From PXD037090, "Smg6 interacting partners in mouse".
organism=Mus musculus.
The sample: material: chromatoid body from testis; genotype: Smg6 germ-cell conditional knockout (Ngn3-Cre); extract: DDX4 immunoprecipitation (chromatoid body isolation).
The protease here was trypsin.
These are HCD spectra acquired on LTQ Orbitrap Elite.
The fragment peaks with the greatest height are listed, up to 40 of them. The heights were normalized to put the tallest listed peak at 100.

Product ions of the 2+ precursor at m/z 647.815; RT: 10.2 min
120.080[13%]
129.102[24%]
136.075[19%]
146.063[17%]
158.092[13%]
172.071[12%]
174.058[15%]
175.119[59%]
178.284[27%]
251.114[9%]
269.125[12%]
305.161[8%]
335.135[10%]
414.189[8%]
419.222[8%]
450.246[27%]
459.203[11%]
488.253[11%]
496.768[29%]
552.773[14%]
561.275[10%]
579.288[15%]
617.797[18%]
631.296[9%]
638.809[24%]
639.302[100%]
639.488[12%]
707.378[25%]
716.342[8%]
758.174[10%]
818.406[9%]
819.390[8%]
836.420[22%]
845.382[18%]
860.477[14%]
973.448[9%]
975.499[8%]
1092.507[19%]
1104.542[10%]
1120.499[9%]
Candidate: (ac)-MEREKEQFR
Confidence in the match: 99%
Modifications: acetylation on the N-terminus | Calculated monoisotopic mass: 1293.6136 Da | Intensity explained: 74% | Backbone bonds with an ion: 8 of 8 | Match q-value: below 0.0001 | Observed mass: 1293.615 Da | Order not shown by the fragments: none
Assigned peaks:
mz,ion
639.302,prec-NH3++
175.119,y1+
496.768,y7++
450.246,y3+
707.378,y5+
638.809,prec-H2O++
836.420,y6+
1092.507,a8+
845.382,b6+
146.063,a1+
174.058,b1+
579.288,y4+
552.773,y8-NH3++
120.080,immonium F
158.092,y1-NH3+
488.253,y7-NH3++
459.203,b3+
561.275,y4-H2O+
1104.542,y8-NH3+
818.406,y6-H2O+
973.448,b7+
1120.499,b8+
305.161,y2-NH3+
819.390,y6-NH3+
975.499,y7-NH3+
716.342,b5+
414.189,b6-H2O++